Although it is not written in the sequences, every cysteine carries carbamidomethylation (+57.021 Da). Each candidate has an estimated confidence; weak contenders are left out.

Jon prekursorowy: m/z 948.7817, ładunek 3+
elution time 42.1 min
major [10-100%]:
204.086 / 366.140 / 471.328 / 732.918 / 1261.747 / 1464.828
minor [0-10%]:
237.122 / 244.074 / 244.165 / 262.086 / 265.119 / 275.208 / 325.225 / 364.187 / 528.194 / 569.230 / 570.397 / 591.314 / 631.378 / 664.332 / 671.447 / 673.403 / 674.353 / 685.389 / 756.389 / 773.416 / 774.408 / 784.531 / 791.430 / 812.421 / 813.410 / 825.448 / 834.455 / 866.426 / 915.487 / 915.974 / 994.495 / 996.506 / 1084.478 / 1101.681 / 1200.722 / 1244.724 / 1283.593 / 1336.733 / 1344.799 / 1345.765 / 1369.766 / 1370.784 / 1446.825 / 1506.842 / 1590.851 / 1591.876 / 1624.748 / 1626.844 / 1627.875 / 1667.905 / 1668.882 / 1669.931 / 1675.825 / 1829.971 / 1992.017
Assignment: TYVNITVPVKK, glycosylated (about 1582 Da of glycan, composition uncertain), taking the precursor as the M+1 isotope peak [90%]
Explained peaks: 275.21 y2 | 471.33 y4 | 570.40 y5 | 671.45 y6 | 784.53 y7 | 265.12 b2 | 364.19 b3 | 591.31 b5 | 791.43 b7 | 674.35 b6-H2O | 773.42 b7-H2O | 774.41 b7-NH3 | 237.12 a2 | 204.09 HexNAc | 366.14 HexHexNAc | 528.19 Hex2HexNAc | 631.38 Y0++ | 732.92 Y1++ | 834.46 Y2++ | 915.49 Y3++ | 996.51 Y4++ | 1261.75 Y0 | 1464.83 Y1 | 1667.91 Y2 | 1829.97 Y3 | 1992.02 Y4 | 325.23 internal-PVK

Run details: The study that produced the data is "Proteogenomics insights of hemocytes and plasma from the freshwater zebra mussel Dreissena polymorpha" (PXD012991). Species sampled: Dreissena polymorpha. The peptides come from proteins digested with trypsin. Run on Q Exactive.